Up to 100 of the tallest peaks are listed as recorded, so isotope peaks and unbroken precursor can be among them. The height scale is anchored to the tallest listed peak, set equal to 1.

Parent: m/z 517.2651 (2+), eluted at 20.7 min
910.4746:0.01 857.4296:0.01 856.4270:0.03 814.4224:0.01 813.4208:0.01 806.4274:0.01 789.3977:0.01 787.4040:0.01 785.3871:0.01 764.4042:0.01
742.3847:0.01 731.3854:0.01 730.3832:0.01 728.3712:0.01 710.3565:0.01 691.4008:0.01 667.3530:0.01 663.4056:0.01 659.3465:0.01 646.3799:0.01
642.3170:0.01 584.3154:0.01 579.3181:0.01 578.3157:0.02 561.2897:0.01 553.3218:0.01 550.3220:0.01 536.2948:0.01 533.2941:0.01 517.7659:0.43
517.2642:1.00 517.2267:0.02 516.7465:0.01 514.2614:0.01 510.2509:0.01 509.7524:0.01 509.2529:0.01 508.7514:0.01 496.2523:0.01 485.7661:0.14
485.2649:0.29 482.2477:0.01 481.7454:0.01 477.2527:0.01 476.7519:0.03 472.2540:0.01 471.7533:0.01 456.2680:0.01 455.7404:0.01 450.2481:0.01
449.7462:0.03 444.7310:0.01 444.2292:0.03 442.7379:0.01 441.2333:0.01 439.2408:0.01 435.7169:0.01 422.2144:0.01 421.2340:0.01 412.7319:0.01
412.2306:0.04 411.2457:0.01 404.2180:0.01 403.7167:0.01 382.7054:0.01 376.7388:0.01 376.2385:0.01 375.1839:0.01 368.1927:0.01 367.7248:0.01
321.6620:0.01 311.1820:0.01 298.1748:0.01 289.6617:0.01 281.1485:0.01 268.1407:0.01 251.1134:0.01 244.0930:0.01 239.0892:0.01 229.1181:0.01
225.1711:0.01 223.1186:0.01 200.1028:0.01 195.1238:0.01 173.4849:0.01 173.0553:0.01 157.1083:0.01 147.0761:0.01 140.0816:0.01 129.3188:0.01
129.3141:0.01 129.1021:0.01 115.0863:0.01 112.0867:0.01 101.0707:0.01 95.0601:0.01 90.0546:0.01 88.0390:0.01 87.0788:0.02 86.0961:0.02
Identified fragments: y1 +A = 90.0546, y2 +G = 147.0761, y7 = 730.3832, b3 +RM(+15.99)A = 375.1839, b7^2 = 444.2292, y3-18 = 244.0930, y5-17 = 514.2614, y8-64 = 813.4208, b3-64 = 311.1820, b4-64 = 439.2408, b5-17 = 642.3170, b5-17^2 = 321.6620, b7-17^2 = 435.7169, parent-64^2 = 485.2649, parent-17^2 = 508.7514, parent^2 = 517.2642, L/I immonium = 86.0961, D immonium = 88.0390, Q immonium = 101.0707, R-17 immonium = 112.0867, b7^2 13C = 444.7310, parent-64^2 13C = 485.7661, parent-17^2 13C = 509.2529, parent^2 13C = 517.7659, y7 13C = 731.3854, y8-64 13C = 814.4224
Suggested sequence: RM(+15.99)AQRLDGA (highly likely, 90%)
Mods: oxidation on M2
Formula: C40H72N16O14S
Calculated monoisotopic mass: 1032.5135 Da
Precursor error: +2.1 ppm
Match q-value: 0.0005
Protein: Ribosomal RNA-processing protein 8 (RRP8, O43159)
Protein positions: 241-249
Organism: Homo sapiens
Order not shown by the fragments: R1-M2, Q4-D7

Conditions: The sample is from Homo sapiens. Sample details: run type: fraction series; strain: SK-N-MC expressing HLA-A*02:01; material: cells; health: Ewing sarcoma; treatment: interferon gamma; dose: 100 IU/mL; time: 24 h; extract: HLA class I peptides (bb7.2 immunoprecipitation); fraction: 10. The workflow contained no protease digestion step. The instrument in this experiment was Orbitrap Fusion; ions were fragmented by HCD.